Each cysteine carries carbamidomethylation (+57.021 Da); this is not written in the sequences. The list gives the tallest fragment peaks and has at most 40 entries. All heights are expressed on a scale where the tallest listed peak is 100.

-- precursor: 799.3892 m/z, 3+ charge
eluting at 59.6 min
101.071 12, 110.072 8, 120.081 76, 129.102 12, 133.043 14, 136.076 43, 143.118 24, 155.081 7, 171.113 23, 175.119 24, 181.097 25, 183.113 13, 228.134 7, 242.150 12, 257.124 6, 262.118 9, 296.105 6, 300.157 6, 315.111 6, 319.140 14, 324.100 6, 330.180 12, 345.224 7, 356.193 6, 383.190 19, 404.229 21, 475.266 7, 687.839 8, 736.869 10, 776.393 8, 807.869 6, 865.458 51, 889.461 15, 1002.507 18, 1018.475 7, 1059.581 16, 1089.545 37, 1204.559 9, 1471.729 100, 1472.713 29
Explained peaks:
175.119 y1+
345.224 y3+
865.458 y8+
1002.507 y9+
1089.545 y10+
1204.559 y11+
687.839 y13++
1471.729 y14+
262.118 b3+
319.140 b4+
807.869 y15-NH3++
143.118 internal GL-CO
155.081 internal PG
171.113 internal GL
242.150 internal GLA
296.105 internal YC-CO
315.111 internal CPG
324.100 internal YC
383.190 internal PGLD
110.072 immonium H
120.081 immonium F
133.043 immonium C(cam)
136.076 immonium Y
Hits:
#1 GGFGLAVYCPGLDSHGNSYVGIR: 0.90
Mods: only the fixed ones | Monoisotopic mass: 2395.1379 Da | Precursor mass error: +3.3 ppm | Intensity explained: 71% | Cleavages seen: 10 of 22 | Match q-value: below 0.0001 | Source protein: Glutaminase (glsA, A0AAE6IWG0) | Location: 272-294 | Precursor neutral mass: 2395.146 Da | Order taken from the database: G1-F3, L5-C9, G11-L12, G16-V20, G21-I22

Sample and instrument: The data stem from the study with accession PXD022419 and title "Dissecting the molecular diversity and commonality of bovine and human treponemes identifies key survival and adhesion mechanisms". Conditions of this sample: material: cell pellet. Protein cleavage by trypsin. MS instrument: Q Exactive.